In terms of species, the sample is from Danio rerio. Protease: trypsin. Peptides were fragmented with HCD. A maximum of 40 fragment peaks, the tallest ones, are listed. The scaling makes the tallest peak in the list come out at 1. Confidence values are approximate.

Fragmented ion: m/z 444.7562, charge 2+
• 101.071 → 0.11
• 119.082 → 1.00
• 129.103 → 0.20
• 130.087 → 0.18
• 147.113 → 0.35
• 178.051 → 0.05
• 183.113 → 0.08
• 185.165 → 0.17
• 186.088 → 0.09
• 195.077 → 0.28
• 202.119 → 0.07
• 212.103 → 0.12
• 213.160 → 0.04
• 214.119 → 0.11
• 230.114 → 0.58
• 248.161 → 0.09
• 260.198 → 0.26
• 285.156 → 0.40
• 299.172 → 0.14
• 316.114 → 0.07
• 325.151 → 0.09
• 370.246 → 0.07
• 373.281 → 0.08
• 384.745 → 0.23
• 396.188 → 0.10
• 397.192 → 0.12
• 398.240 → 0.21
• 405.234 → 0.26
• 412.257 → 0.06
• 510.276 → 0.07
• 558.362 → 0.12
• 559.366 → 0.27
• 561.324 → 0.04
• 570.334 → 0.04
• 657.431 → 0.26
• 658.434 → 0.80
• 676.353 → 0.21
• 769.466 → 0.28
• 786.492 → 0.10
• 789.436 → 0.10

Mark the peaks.
y1 +K 147.11
y2 +T 248.16
y5 +EAL 561.32
y6 +D 676.35
y7 +L 789.44
b2 +VL 213.16
y1-H2O 129.10
y1-NH3 130.09
a2 185.17

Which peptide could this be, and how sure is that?
VLDEALTK
How sure: firm, 99%
Close rivals: none close

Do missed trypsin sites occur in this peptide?
No missed cleavages.